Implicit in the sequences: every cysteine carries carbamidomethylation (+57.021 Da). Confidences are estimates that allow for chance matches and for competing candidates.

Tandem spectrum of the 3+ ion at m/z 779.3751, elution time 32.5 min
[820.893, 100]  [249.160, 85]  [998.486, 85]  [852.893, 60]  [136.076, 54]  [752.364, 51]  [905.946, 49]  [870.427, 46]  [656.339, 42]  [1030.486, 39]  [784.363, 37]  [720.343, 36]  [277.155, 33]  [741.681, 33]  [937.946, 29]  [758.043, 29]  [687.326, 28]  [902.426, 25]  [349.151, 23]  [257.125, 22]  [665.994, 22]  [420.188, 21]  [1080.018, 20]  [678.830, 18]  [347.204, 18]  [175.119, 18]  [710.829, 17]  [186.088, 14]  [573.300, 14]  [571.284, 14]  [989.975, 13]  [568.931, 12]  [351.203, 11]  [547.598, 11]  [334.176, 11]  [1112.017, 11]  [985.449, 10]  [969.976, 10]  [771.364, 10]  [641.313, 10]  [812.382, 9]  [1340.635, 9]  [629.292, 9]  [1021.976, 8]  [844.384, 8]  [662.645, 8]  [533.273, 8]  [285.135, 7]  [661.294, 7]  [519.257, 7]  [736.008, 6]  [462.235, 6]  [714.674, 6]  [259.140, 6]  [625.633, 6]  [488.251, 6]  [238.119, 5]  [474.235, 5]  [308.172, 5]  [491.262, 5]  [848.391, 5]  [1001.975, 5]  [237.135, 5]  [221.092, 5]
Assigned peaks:
ion	m/z
immonium Y	136.076
y1	175.119
GQ internal	186.088
YG internal	221.092
VH internal	237.135
a2	249.160
GQA internal	257.125
b2	277.155
HF internal	285.135
AVH internal	308.172
b3	334.176
y3	347.204
YGQ internal	349.151
YGQA internal	420.188
b4	462.235
b5	533.273
y5	573.300
y11-CH4SO^2	629.292
y6-CH4SO	656.339
y11^2	661.294
y12-CH4SO^2	678.830
y18^3	687.326
y12^2	710.829
y19^3	741.681
y13-CH4SO^2	752.364
parent-CH4SO^3	758.043
y7-CH4SO	771.364
y13^2	784.363
y14-CH4SO^2	820.893
y14-NH3^2	844.384
y14^2	852.893
y15-CH4SO^2	870.427
y15^2	902.426
y16-CH4SO^2	905.946
y16^2	937.946
y17-CH4SO^2	969.976
y18-CH4SO^2	998.486
y17^2	1001.975
b18-H2O^2	1021.976
y18^2	1030.486
y19-CH4SO^2	1080.018
y19^2	1112.017
What it could be: {"IYGQAVHFVNTRDDM[Oxidation]PEATR": "99%"}
Monoisotopic mass: 2335.1015 Da; Share of listed intensity explained: 84%; Bonds covered: 12 of 19; Source protein: LPS-assembly protein LptD (lptD, Q8XA13); Neutral mass: 2335.103 Da

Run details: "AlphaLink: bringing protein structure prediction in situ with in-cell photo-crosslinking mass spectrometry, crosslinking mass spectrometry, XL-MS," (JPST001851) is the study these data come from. This sample is of Escherichia coli origin. Escherichia coli K12 cells were grown with the photo-reactive amino acid photo-leucine and UV crosslinked in vivo; the membrane fraction was digested and crosslinked peptides enriched by strong cation exchange and size-exclusion chromatography. The crosslinks serve as distance restraints for AlphaLink, a modified AlphaFold2 that integrates experimental contacts into structure prediction. The sample: run type: fraction series; strain: K12; material: cells; treatment: photo-leucine labelling and in-cell UV crosslinking; dose: 0.75 mM photo-leucine; time: 22 h growth; medium: M9 minimal medium with 0.2% glucose; extract: membrane fraction, crosslinked peptides enriched by SCX and SEC; fraction: SCX20_SEC10. Proteolysis: trypsin. Data acquired on Orbitrap Fusion Lumos.